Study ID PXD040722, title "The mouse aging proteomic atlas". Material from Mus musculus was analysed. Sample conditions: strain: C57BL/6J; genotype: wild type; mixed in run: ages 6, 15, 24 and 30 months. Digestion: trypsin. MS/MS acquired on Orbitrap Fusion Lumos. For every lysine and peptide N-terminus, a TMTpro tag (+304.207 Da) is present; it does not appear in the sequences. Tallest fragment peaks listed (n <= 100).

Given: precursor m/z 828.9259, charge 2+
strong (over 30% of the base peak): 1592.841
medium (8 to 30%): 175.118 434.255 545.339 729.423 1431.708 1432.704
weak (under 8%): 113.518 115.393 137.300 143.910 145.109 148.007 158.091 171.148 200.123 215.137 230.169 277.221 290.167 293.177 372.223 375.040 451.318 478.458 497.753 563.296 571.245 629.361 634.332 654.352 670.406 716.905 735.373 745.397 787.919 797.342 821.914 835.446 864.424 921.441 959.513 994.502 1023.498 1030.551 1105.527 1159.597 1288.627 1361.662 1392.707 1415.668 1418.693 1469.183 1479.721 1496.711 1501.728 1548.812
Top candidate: EEATEGTM[Oxidation]VTLR
P(correct): 90%
Formula: C62[13C]7H118N16[15N]2O26S; Share of listed intensity explained: 21%; Backbone bonds with an ion: 7 of 11; Protein's organism: Mus musculus; Precursor neutral mass: 1655.837 Da
Annotation: 158.091 -> y1-NH3; 175.118 -> y1; 372.223 -> y3-NH3; 434.255 -> b1; 563.296 -> b2; 634.332 -> b3; 729.423 -> y7-CH4SO; 735.373 -> b4; 864.424 -> b5; 921.441 -> b6; 959.513 -> y9-CH4SO; 1023.498 -> y9; 1030.551 -> y10-CH4SO; 1105.527 -> b8-CH4SO